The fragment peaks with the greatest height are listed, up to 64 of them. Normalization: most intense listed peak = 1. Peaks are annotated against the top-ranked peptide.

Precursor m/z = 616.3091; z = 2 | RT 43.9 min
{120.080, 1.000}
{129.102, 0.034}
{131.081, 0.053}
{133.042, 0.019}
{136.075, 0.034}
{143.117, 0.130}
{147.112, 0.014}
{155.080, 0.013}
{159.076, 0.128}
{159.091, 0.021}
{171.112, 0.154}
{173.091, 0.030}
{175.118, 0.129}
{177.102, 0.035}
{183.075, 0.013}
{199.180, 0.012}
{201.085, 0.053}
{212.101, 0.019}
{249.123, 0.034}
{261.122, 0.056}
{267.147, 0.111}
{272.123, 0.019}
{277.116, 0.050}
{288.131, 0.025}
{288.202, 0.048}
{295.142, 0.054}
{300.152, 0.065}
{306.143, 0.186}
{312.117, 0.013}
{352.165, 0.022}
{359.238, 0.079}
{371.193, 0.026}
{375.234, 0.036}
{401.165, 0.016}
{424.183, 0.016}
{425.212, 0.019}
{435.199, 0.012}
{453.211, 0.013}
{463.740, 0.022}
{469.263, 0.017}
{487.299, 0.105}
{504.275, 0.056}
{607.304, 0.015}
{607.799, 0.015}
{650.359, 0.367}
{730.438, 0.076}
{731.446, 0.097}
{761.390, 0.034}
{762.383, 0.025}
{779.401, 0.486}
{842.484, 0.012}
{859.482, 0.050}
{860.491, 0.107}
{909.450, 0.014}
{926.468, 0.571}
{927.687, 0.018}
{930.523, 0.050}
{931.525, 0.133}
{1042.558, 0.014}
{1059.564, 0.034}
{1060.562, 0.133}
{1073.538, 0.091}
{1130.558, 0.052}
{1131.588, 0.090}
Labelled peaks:
120.080: immonium F
131.081: a2
136.075: immonium Y
159.076: b2
175.118: y1
249.123: internal FE-CO
267.147: internal FF-CO
277.116: internal FE
288.131: b3-H2O
288.202: y2
295.142: internal FF
306.143: b3
352.165: internal GFF
359.238: y3
424.183: internal FFE
435.199: b4-H2O
453.211: b4
463.740: y7++
487.299: y4
607.304: precursor-H2O++
607.799: precursor-NH3++
650.359: y5
761.390: y6-H2O
779.401: y6
909.450: y7-NH3
926.468: y7
1073.538: y8
1130.558: y9
Peptide matches:
#1 TGFFEYQAIR: very high, 99%
Modifications: none
Elemental formula: C58H82N14O16
Calculated mass: 1230.6033 Da
Mass error: +0.3 ppm
Intensity explained: 69%
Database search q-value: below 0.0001
Measured neutral mass: 1230.604 Da

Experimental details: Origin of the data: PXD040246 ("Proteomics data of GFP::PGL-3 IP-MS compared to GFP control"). The sample is from Caenorhabditis elegans. Recorded for this sample: material: embryos; treatment: heat stress (26 °C); extract: GFP-Trap immunoprecipitation. The proteins had been digested by trypsin. The instrument was Orbitrap Exploris 480, and the fragmentation method was HCD.